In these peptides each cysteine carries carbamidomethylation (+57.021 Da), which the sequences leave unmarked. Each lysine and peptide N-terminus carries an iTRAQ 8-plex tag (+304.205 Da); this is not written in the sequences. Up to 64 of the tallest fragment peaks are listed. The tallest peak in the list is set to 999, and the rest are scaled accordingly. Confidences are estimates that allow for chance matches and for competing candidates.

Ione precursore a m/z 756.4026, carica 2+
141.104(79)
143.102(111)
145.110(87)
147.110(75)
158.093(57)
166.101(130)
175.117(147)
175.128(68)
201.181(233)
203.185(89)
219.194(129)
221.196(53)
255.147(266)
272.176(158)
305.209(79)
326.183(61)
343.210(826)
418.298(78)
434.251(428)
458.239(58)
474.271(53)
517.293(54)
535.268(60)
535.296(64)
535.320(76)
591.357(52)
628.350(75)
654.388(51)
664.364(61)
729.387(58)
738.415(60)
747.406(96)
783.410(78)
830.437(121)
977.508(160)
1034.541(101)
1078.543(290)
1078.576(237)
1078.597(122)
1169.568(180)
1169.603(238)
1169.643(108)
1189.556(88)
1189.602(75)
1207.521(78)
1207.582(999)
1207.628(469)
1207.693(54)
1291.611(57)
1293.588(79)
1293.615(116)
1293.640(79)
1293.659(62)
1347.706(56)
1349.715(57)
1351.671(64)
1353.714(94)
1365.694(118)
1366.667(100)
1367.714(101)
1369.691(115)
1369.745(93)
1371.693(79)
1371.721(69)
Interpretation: ETFTTGLDAPR, confident, 99%
Chemical formula: C59[13C]7H106N17[15N]O22 | Calculated mass: 1510.7934 Da | Intensity explained: 38% | Protein: Tenascin C (TNC, A0ABI7X4E5) | Residues: 887-897 | Species: Felis catus | Precursor neutral mass: 1510.791 Da
Assignments:
  175.117 y1+ +R
  272.176 y2+ +P
  343.210 y3+ +A
  458.239 y4+ +D
  628.350 y6+ +GL
  729.387 y7+ +T
  830.437 y8+ +T
  977.508 y9+ +F
  1078.543 y10+ +T
  434.251 b1+ +E
  535.296 b2+ +T
  783.410 b4+ +FT
  1169.603 b8+
  158.093 y1-NH3+
  255.147 y2-NH3+
  326.183 y3-NH3+
  517.293 b2-H2O+
  664.364 b3-H2O+
  654.388 a3+
  747.406 p-H2O++

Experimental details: Taxon: Felis catus. Experimental condition: time: 7 days post-infection. The protease here was trypsin. Instrument = TripleTOF 5600.